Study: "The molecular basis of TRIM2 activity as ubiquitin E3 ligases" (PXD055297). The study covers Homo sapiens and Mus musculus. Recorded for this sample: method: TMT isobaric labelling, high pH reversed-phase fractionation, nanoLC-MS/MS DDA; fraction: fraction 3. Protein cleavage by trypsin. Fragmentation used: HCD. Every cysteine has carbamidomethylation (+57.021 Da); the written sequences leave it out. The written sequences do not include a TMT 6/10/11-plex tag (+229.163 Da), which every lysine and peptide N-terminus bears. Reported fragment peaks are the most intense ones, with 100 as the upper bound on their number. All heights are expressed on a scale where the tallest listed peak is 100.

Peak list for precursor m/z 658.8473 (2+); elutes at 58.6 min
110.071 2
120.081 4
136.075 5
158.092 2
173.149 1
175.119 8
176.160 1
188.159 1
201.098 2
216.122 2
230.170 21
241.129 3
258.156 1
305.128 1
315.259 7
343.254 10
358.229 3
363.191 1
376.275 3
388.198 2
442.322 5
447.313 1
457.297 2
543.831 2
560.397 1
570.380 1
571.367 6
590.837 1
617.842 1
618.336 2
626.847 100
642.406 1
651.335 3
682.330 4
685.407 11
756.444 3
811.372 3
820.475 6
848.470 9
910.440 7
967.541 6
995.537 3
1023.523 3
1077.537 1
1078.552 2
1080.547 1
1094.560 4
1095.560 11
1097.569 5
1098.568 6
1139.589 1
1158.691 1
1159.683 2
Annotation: imm. F (120.081), imm. Y (136.075), y1-17 (158.092), y1 (175.119), intact tag (230.170), y2-64 (258.156), y2-17 (305.128), a1 (315.259), b1 (343.254), b2 (442.322), b3 (571.367), parent-64(2+) (626.847), y5-64 (682.330), b4 (685.407), y6-64 (811.372), a5 (820.475), b5 (848.470), y7-64 (910.440), a6 (967.541), b6 (995.537)
Peptide call: IVENYFM[Oxidation]R (prob. 99%)
Mods: oxidation on M7
Chemical formula: C57[13C]4H94N13[15N]O16S
Calculated mass: 1315.6797 Da
Matched intensity: 74%
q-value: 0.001
Observed mass: 1315.680 Da
Specificity: one end was not made by the enzyme
Order taken from the database: none